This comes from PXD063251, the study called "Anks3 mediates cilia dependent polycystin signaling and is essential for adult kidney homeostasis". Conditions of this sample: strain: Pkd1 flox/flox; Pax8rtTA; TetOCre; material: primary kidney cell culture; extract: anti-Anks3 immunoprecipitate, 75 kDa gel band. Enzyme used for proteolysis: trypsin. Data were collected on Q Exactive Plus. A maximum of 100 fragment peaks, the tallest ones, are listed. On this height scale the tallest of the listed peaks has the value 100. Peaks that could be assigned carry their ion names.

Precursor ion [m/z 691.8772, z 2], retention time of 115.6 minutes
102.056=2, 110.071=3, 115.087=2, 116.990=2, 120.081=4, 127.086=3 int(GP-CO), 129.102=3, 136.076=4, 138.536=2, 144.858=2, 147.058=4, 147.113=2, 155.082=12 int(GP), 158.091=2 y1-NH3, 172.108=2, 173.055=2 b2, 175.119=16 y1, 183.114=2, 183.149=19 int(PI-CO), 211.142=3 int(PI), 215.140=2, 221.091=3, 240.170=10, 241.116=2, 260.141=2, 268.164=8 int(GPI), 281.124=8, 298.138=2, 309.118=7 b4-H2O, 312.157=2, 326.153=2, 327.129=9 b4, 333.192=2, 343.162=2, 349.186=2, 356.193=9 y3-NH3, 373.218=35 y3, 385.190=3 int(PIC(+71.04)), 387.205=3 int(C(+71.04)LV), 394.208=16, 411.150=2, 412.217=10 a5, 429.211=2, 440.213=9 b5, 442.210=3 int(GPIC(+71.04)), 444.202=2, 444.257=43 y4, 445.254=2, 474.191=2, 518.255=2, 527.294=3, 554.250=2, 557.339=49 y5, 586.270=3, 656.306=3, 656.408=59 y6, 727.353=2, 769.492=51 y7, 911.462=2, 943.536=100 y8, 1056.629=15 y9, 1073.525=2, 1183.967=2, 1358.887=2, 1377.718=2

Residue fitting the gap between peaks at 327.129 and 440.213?
The gap comes to 113.084. The residue that fits is leucine or isoleucine (L/I), residue mass 113.084.

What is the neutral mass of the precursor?
1381.740 Da, from (m/z − 1.00728) × 2.

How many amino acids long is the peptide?
13 residues in total.

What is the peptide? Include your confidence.
GDGPIC(+71.04)LVLAPTR
Estimated probability: 0.90

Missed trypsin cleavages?
Zero.

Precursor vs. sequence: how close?
We calculate m/z 691.8767, so the error is +0.8 ppm.